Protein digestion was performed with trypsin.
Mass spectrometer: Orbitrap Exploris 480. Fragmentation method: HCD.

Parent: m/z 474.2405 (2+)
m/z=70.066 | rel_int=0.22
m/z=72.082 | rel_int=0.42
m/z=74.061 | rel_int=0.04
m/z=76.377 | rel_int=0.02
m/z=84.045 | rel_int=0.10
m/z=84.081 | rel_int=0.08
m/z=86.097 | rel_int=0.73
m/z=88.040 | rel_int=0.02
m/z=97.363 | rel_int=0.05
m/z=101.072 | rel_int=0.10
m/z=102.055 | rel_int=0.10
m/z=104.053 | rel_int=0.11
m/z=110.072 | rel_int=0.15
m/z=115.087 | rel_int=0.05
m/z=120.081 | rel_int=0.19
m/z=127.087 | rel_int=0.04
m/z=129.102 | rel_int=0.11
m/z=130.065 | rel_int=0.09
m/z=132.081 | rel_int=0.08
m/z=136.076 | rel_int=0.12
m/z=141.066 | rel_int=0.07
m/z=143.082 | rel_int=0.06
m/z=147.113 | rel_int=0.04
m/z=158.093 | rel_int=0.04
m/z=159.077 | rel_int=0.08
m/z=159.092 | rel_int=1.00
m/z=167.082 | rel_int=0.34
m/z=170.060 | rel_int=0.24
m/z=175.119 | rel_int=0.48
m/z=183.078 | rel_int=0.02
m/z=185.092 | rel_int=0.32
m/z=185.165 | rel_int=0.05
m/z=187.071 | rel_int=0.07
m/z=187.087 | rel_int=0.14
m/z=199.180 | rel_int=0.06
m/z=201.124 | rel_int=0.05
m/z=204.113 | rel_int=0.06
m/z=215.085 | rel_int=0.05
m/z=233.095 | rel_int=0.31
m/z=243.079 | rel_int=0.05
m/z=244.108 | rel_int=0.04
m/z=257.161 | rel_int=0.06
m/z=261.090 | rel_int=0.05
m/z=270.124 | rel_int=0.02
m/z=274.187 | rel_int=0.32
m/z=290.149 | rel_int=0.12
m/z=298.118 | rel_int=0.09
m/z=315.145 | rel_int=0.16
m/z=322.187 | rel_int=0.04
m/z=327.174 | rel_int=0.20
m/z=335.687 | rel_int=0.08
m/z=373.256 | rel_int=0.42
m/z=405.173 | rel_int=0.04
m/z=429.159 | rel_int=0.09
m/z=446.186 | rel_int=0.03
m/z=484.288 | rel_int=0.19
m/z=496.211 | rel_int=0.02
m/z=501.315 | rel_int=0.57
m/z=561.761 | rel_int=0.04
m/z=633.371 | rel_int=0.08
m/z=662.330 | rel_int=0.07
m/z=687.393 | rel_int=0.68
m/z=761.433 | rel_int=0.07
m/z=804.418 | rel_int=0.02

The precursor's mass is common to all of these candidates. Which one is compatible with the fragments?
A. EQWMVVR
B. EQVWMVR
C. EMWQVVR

It's C: EMWQVVR. Count of matched b and y ions: 3 for A, 2 for B and 6 for C.

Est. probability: 99%
Fragment annotation: 159.092 (imm W), 687.393 (y5), 501.315 (y4), 175.119 (y1), 72.082 (imm V), 373.256 (y3), 274.187 (y2), 233.095 (a2), 484.288 (y4-17), 315.145 (internal-WQ), 104.053 (imm M), 102.055 (a1), 84.045 (imm E-18), 101.072 (imm Q), 429.159 (b3-18), 335.687 (y5-17^2), 257.161 (y2-17), 261.090 (b2), 243.079 (b2-18), 158.093 (y1-17), 446.186 (internal-MWQ)